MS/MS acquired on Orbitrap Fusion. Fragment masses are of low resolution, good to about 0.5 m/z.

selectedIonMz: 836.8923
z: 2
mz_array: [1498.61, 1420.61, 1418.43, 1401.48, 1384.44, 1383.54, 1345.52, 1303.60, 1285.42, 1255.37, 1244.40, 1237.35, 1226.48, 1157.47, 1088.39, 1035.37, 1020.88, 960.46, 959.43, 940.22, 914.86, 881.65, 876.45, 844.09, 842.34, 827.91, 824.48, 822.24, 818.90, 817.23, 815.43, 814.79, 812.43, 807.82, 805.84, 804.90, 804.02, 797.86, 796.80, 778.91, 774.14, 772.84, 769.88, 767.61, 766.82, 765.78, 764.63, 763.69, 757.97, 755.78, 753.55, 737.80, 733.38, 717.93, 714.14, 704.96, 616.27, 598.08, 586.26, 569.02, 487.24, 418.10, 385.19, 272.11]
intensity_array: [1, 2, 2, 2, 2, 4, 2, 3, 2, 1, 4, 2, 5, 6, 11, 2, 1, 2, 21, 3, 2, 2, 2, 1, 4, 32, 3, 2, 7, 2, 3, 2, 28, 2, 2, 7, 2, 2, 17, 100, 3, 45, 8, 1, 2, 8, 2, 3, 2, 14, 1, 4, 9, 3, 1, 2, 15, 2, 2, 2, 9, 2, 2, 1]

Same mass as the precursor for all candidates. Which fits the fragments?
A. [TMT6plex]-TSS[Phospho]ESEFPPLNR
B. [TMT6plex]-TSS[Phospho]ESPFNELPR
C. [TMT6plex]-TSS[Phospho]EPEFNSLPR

It's C: [TMT6plex]-TSS[Phospho]EPEFNSLPR. The matched b and y ions number 7 for A, 9 for B and 12 for C.

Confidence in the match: 0.95
Peak assignments: 487.24 (b3-H3PO4) | 586.26 (y5) | 616.27 (b4-H3PO4) | 733.38 (y6) | 827.91 (p-H2O^2) | 842.34 (b6-H3PO4) | 940.22 (b6) | 959.43 (y8) | 960.46 (y8 iso1) | 1088.39 (y9) | 1157.47 (y10-H3PO4) | 1244.40 (y11-H3PO4) | 1303.60 (b10-H3PO4) | 1383.54 (b10-H2O) | 1401.48 (b10)